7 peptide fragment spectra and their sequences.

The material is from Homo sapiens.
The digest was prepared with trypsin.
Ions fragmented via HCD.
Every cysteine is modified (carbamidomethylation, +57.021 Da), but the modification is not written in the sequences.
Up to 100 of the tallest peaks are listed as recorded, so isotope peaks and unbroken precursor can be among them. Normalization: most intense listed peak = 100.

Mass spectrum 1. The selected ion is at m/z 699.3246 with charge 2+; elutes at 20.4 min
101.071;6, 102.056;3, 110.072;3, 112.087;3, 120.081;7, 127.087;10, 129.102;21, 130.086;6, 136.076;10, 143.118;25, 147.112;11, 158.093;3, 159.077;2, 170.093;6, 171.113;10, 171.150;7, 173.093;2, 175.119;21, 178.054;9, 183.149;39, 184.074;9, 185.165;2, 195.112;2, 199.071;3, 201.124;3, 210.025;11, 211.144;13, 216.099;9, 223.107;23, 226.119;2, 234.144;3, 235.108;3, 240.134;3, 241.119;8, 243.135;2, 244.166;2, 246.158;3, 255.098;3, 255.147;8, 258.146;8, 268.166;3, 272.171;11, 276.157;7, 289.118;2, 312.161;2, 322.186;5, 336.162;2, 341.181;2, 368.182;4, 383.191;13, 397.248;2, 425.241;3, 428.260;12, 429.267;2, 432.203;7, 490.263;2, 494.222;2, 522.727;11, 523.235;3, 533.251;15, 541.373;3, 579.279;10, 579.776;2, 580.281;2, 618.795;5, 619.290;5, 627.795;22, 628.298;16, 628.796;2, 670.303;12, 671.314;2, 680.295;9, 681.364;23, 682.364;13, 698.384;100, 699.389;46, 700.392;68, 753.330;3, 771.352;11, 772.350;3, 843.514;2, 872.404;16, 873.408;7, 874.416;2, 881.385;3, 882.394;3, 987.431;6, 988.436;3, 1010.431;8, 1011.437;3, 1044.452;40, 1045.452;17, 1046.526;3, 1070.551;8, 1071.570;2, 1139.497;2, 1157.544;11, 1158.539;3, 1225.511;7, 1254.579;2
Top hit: (ac)-TPLGDTTHTCPR (confidence 99%)
Modifications: acetylation on the N-terminus; Cleavages seen: 11 of 11; Protein match: Immunoglobulin heavy constant gamma 3 (IGHG3, P01860); Residues whose order the peaks leave open: none
Peak annotations: 1044.452: y9 | 223.107: b2-18 | 627.795: y11^2 | 175.119: y1 | 1045.452: y9+i | 628.298: y11^2+i | 872.404: y7 | 533.251: y4 | 383.191: internal-PLGD | 670.303: y5 | 522.727: y9^2 | 272.171: y2 | 1157.544: y10 | 771.352: y6 | 579.279: y10^2 | 241.119: b2 | 255.147: y2-17 | 873.408: y7+i | 432.203: y3 | 987.431: y8 | 618.795: y11-18^2 | 1158.539: y10+i | 268.166: internal-PLG | 110.072: immonium H | 988.436: y8+i | 112.087: immonium R-17 | 158.093: y1-17 | 772.350: y6+i | 1254.579: y11 | 628.796: y11^2+2i | 579.776: y10^2+i | 494.222: y8^2 | 580.281: y10^2+2i | 874.416: y7+2i

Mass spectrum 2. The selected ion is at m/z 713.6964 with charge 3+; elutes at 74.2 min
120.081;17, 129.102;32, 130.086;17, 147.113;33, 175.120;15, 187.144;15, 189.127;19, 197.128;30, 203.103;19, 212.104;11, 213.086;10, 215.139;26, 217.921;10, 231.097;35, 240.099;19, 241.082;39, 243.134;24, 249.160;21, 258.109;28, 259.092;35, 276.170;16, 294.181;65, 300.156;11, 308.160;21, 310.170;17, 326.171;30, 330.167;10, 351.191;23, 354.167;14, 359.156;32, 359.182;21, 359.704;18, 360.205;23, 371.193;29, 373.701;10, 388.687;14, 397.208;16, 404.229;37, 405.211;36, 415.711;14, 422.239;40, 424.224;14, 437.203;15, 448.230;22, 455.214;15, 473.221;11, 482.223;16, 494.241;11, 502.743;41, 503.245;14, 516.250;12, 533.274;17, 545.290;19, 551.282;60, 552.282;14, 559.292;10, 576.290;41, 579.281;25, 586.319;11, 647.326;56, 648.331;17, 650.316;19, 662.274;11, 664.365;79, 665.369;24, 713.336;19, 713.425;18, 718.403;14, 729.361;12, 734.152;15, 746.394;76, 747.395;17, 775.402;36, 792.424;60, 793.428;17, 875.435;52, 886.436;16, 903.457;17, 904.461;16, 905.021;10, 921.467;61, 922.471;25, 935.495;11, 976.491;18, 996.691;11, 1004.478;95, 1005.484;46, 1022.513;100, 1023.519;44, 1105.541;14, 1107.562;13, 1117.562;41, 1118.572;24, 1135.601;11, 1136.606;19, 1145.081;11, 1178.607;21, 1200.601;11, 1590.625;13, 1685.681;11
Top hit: (pyro)-QKHAQAVEELTEQLEQFK (confidence 99%)
Modifications: cyclisation to pyroglutamate on the N-terminus; Cleavages seen: 14 of 17; Protein match: Myosin-11 (MYH11, P35749); Residues whose order the peaks leave open: Q1-A4
Peak annotations: 1022.513: y8 | 1004.478: b9 | 664.365: y5 | 746.394: b7 | 294.181: y2 | 921.467: y7 | 792.424: y6 | 551.282: y4 | 647.326: b6 | 875.435: b8 | 1005.484: b9+i | 1023.519: y8+i | 576.290: b5 | 1117.562: b10 | 502.743: b9^2 | 422.239: y3 | 241.082: internal-EE-18 | 404.229: y3-18 | 405.211: y3-17 | 775.402: y6-17 | 259.092: internal-EE | 231.097: internal-TE | 147.113: y1 | 129.102: y1-18 | 359.156: internal-TEQ | 197.128: internal-LT-18 | 371.193: internal-EQL | 258.109: internal-EQ | 215.139: internal-LT | 922.471: y7+i | 1118.572: b10+i | 665.369: y5+i | 243.134: internal-EL | 448.230: b4 | 359.182: b3-18 | 203.103: internal-TE-28 | 240.099: internal-EQ-18 | 976.491: a9 | 648.331: b6+i | 793.428: y6+i | 130.086: y1-17 | 120.081: immonium F | 903.457: y7-18 | 747.395: b7+i | 533.274: y4-18 | 276.170: y2-18 | 904.461: y7-18+i | 187.144: internal-LT-28 | 552.282: y4+i | 503.245: b9^2+i | 718.403: a7 | 729.361: b7-17 | 300.156: internal-AVE | 1200.601: b11-18 | 1135.601: y9 | 473.221: internal-EELT | 373.701: b7^2 | 213.086: internal-TE-18

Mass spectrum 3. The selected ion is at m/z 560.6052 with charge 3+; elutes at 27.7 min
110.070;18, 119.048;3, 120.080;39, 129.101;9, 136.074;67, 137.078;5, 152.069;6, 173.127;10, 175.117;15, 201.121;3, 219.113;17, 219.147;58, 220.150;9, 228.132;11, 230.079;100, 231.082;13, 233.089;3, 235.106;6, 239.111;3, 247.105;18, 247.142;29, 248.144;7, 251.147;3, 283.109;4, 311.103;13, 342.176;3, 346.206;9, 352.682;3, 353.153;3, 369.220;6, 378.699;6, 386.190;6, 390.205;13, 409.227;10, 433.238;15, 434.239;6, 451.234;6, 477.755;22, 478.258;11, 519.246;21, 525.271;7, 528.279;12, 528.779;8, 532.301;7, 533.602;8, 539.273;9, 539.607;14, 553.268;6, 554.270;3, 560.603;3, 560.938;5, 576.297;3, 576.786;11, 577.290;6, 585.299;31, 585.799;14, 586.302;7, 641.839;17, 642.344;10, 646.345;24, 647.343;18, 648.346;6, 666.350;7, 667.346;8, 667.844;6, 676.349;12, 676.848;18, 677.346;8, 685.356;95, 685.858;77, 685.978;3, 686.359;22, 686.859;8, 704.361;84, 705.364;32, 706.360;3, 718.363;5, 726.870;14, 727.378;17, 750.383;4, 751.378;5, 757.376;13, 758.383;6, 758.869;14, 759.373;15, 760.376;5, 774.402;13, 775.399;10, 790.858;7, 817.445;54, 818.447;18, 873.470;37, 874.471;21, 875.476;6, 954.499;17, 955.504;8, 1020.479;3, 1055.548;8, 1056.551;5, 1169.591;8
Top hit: YM(ox)SINTHLGKEQSR (confidence 99%)
Modifications: oxidation on M2; Cleavages seen: 11 of 13; Residues whose order the peaks leave open: G9-K10, Q12-S13
Peak annotations: 685.356: y12^2 | 704.361: y6 | 685.858: y12^2+i | 136.074: immonium Y | 817.445: y7 | 705.364: y6+i | 585.299: y10^2 | 477.755: y8^2 | 686.359: y12^2+2i | 519.246: y4 | 247.105: b2-64 | 818.447: y7+i | 110.070: immonium H | 676.848: y12-17^2 | 954.499: y8 | 641.839: y11^2 | 727.378: y13-64^2+i | 175.117: y1 | 759.373: y13^2+i | 726.870: y13-64^2 | 585.799: y10^2+i | 539.607: precursor-64^3+i | 758.869: y13^2 | 390.205: y3 | 311.103: b2 | 676.349: y12-18^2 | 528.279: y9^2 | 478.258: y8^2+i | 576.786: y10-17^2 | 228.132: internal-IN | 173.127: internal-SI-28 | 409.227: y7^2 | 642.344: y11^2+i | 539.273: precursor-64^3 | 686.859: y12^2+3i | 955.504: y8+i | 1055.548: y9 | 1169.591: y10 | 677.346: y12-17^2+i | 528.779: y9^2+i | 586.302: y10^2+2i | 577.290: y10-17^2+i | 137.078: immonium Y+i | 560.938: precursor^3+i | 1056.551: y9+i | 283.109: a2 | 251.147: internal-HL | 352.682: y6^2 | 201.121: internal-SI | 576.297: y10-18^2 | 706.360: y6+2i | 353.153: internal-NTH | 560.603: precursor^3 | 239.111: internal-TH

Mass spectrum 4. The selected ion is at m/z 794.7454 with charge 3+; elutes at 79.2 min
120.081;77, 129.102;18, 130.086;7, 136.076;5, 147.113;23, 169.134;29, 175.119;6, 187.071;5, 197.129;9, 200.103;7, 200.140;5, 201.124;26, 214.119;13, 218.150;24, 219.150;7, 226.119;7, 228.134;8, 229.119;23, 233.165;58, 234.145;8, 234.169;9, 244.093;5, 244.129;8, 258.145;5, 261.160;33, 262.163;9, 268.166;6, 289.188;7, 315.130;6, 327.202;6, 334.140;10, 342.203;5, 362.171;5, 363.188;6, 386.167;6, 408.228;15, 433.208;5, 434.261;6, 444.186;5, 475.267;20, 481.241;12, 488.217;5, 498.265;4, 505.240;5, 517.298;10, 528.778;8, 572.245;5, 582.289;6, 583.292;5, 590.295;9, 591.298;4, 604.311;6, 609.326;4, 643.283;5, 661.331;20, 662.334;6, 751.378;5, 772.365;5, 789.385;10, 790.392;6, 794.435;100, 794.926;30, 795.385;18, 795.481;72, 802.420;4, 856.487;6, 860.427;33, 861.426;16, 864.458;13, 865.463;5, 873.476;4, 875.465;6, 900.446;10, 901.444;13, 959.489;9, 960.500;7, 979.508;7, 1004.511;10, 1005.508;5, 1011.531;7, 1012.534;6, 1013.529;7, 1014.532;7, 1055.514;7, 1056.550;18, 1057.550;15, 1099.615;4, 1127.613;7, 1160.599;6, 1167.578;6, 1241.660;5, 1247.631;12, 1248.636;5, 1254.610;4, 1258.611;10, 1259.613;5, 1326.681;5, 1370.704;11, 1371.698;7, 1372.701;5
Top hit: FLFVDKNFIN(deam)SPVAQADWAAK (confidence 95%)
Modifications: deamidation on N10; Cleavages seen: 15 of 20; Protein match: Myosin-11 (MYH11, P35749); Residues whose order the peaks leave open: F1-L2, V4-N7, N10-S11
Peak annotations: 120.081: immonium F | 233.165: a2 | 860.427: y8 | 261.160: b2 | 169.134: internal-PV-28 | 201.124: y2-17 | 218.150: y2 | 229.119: internal-IN(deam) | 147.113: y1 | 475.267: y4 | 661.331: y6 | 1056.550: y10 | 129.102: y1-18 | 861.426: y8+i | 408.228: b3 | 1057.550: y10+i | 864.458: b7 | 1258.611: y12 | 789.385: y7 | 234.169: a2+i | 197.129: internal-PV | 590.295: y5 | 262.163: b2+i | 959.489: y9 | 244.129: internal-DK | 528.778: y10^2 | 1013.529: b8+2i | 960.500: y9+i | 1014.532: b8+3i | 289.188: y3 | 130.086: y1-17 | 200.103: internal-AQ | 1011.531: b8 | 1012.534: b8+i | 268.166: internal-PVA | 662.334: y6+i | 604.311: b5-18 | 386.167: internal-AQAD | 790.392: y7+i | 315.130: internal-QAD | 582.289: internal-PVAQAD | 1326.681: b11 | 772.365: y7-17 | 362.171: internal-FVD | 1259.613: y12+i | 505.240: internal-DKNF | 200.140: y2-18 | 187.071: internal-AD | 865.463: b7+i | 444.186: internal-ADWA | 751.378: y14-17^2 | 591.298: y5+i

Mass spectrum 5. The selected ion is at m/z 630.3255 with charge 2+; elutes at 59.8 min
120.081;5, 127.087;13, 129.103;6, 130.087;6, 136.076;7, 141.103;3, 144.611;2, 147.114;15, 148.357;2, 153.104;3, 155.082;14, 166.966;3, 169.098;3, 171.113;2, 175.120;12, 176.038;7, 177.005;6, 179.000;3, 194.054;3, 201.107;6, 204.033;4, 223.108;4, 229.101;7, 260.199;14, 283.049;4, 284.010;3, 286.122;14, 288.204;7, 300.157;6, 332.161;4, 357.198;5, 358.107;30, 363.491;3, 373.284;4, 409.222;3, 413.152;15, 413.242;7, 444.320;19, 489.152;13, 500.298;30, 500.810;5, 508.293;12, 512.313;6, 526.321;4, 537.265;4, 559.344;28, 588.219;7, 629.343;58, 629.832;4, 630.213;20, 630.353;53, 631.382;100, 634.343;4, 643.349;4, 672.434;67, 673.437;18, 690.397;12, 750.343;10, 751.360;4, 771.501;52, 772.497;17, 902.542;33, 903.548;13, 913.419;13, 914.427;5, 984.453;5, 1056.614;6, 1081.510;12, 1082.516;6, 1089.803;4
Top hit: (carb)-CGPMVLDALIK (confidence 90%)
Modifications: carbamylation on the N-terminus; Cleavages seen: 10 of 10; Protein match: Succinate dehydrogenase [ubiquinone] iron-sulfur subunit, mitochondrial (SDHB, P21912); Residues whose order the peaks leave open: none
Peak annotations: 672.434: y6 | 771.501: y7 | 902.542: y8 | 500.298: y9^2 | 559.344: y5 | 444.320: y4 | 673.437: y6+i | 772.497: y7+i | 147.114: y1 | 155.082: internal-GP | 286.122: internal-GPM | 260.199: y2 | 127.087: internal-GP-28 | 903.548: y8+i | 489.152: b4 | 229.101: internal-PM | 413.242: internal-LDAL | 588.219: b5 | 129.103: y1-18 | 201.107: internal-PM-28 | 130.087: y1-17 | 300.157: internal-LDA | 1056.614: y10 | 373.284: y3

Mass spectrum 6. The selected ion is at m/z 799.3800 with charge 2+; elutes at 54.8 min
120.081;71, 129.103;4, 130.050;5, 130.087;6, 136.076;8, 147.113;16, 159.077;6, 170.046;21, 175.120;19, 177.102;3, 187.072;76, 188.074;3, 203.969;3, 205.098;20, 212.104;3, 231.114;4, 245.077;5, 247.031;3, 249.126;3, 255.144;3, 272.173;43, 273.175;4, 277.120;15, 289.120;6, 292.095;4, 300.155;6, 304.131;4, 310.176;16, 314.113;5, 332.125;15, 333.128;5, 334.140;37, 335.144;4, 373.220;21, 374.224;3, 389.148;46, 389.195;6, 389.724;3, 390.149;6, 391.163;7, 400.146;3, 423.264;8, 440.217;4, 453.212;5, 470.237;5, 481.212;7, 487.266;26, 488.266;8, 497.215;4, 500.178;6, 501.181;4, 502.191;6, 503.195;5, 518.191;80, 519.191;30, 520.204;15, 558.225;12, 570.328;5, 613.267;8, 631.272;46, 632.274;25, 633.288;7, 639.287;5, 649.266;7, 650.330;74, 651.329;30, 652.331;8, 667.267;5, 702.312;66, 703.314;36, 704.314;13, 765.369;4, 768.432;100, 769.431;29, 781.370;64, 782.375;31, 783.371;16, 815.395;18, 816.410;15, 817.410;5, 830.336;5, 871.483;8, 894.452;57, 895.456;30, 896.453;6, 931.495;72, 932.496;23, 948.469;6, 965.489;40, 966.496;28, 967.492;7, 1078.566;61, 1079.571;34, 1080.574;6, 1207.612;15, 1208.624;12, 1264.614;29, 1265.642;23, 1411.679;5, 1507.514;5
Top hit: (ac)-GSFGELALMYNTPR (confidence 90%)
Modifications: acetylation on the N-terminus; Cleavages seen: 12 of 13; Residues whose order the peaks leave open: G1-S2
Peak annotations: 187.072: b2 | 650.330: y5 | 120.081: immonium F | 781.370: y6 | 1078.566: y9 | 894.452: y7 | 272.173: y2 | 965.489: y8 | 334.140: b3 | 1079.571: y9+i | 782.375: y6+i | 651.329: y5+i | 895.456: y7+i | 966.496: y8+i | 487.266: y4 | 373.220: y3 | 205.098: internal-FG | 175.120: y1 | 1207.612: y10 | 520.204: b5 | 1208.624: y10+i | 488.266: y4+i | 652.331: y5+2i | 136.076: immonium Y | 391.163: b4 | 967.492: y8+2i | 633.288: b6 | 948.469: y8-17 | 1080.574: y9+2i | 502.191: b5-18 | 159.077: a2 | 896.453: y7+2i | 300.155: internal-GEL | 470.237: y4-17 | 273.175: y2+i | 335.144: b3+i | 374.224: y3+i | 188.074: b2+i | 255.144: y2-17 | 177.102: internal-FG-28

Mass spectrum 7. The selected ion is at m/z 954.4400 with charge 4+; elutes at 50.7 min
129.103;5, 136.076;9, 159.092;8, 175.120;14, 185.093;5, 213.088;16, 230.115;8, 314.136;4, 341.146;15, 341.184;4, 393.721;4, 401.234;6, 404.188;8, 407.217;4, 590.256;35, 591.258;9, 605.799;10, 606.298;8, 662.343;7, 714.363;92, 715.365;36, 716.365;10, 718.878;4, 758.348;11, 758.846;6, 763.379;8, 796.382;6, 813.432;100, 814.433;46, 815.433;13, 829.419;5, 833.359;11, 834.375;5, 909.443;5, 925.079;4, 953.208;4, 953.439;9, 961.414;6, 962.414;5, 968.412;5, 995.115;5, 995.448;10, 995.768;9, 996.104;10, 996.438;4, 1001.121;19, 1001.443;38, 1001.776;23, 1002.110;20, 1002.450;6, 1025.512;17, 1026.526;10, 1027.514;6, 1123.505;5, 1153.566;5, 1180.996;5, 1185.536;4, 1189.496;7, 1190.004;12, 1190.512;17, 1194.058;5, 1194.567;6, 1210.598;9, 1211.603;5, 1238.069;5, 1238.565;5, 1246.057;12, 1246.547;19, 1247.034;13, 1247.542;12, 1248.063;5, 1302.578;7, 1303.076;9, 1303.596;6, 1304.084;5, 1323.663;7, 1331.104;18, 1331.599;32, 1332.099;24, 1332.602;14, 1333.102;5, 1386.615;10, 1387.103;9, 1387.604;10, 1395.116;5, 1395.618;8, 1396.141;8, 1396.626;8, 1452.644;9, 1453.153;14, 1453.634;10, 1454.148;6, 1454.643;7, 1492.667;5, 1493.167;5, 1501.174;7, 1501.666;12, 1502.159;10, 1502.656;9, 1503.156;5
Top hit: IMRPTDVPDTGLLCDLLWSDPDKDVQGWGENDR picked at isotope +1 (confidence 90%)
Modifications: only the fixed ones; Cleavages seen: 10 of 32; Protein match: Serine/threonine-protein phosphatase PP1-beta catalytic subunit (PPP1CB, P62140); Residues whose order the peaks leave open: I1-R3, P4-D6, P8-D9, T10-D20, P21-V25, G27-W28, G29-E30, N31-D32
Peak annotations: 813.432: b7 | 714.363: b6 | 814.433: b7+i | 715.365: b6+i | 590.256: y5 | 1001.121: y26^3 | 1025.512: b9 | 213.088: internal-PD | 175.120: y1 | 815.433: b7+2i | 758.348: y13^2 | 833.359: y7 | 716.365: b6+2i | 591.258: y5+i | 404.188: y3 | 159.092: immonium W | 758.846: y13^2+i | 961.414: y8 | 401.234: b3 | 1492.667: y26-17^2 | 962.414: y8+i | 185.093: internal-PD-28 | 1493.167: y26-17^2+i | 314.136: internal-PTD | 407.217: b7^2 | 341.184: internal-PDK